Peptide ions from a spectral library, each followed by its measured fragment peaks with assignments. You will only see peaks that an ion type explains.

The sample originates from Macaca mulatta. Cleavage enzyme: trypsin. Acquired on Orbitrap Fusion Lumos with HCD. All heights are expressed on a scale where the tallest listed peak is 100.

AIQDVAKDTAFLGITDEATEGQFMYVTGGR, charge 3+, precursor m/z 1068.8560
289.163, 31 = y3
390.211, 65 = y4
489.281, 45 = y5
652.343, 53 = y6
783.383, 34 = y7
930.451, 43 = y8
1013.528, 27 = b10
1058.520, 19 = y9
1115.532, 100 = y10
1160.600, 22 = b11
1244.580, 63 = y11
1313.684, 15 = b13-NH3
1330.691, 20 = b13
1345.620, 56 = y12
1416.664, 32 = y13
1443.778, 16 = b14
1660.745, 21 = y15
Assignment confidence: confident

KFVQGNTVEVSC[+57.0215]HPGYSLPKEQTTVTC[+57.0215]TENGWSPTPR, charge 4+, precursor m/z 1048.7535
272.173, 14 = y2
276.172, 10 = b2
375.240, 17 = b3
470.274, 31 = y4
557.307, 45 = y5
685.352, 8 = internal PKEQTT
743.389, 11 = y6
743.859, 15 = b13++
800.409, 27 = y7
902.432, 10 = b16++
914.449, 31 = y8
937.440, 10 = b17-NH3++
945.947, 10 = b17++
993.480, 21 = b18-H2O++
993.983, 32 = b18-NH3++
1002.486, 29 = b18++
1043.490, 26 = y9
1044.498, 27 = precursor-NH3++++
1044.750, 11 = precursor-NH3++++ iso1
1095.019, 14 = y19++
1102.581, 12 = b10
1144.544, 31 = y10
1304.573, 44 = y11
1345.139, 9 = y24-NH3++
1349.646, 14 = b12
1353.651, 26 = y24++
1388.611, 10 = y12-NH3
1405.618, 100 = y12
1486.712, 26 = b13
1504.689, 25 = y13
1605.740, 21 = y14
1706.791, 15 = y15
Assignment confidence: confident

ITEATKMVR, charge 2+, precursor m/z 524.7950
175.119, 12 = y1
187.144, 40 = a2
197.129, 16 = b2-H2O
203.103, 6 = internal TE-CO
213.087, 2 = internal TE-H2O
215.139, 27 = b2
231.098, 9 = internal TE
274.188, 3 = y2
302.136, 7 = internal TEA
326.172, 16 = b3-H2O
344.183, 4 = b3
353.208, 13 = y6++
403.184, 2 = internal TEAT
405.229, 14 = y3
408.725, 20 = y7-H2O++
415.224, 4 = b4
417.730, 29 = y7++
459.248, 10 = y8-H2O++
468.254, 98 = y8++
515.788, 14 = precursor-H2O++
533.324, 17 = y4
634.372, 34 = y5
688.383, 2 = y6-NH3
705.409, 52 = y6
816.441, 6 = y7-H2O
817.429, 3 = y7-NH3
834.451, 100 = y7
874.472, 3 = b8
917.485, 4 = y8-H2O
935.498, 53 = y8
Assignment confidence: confident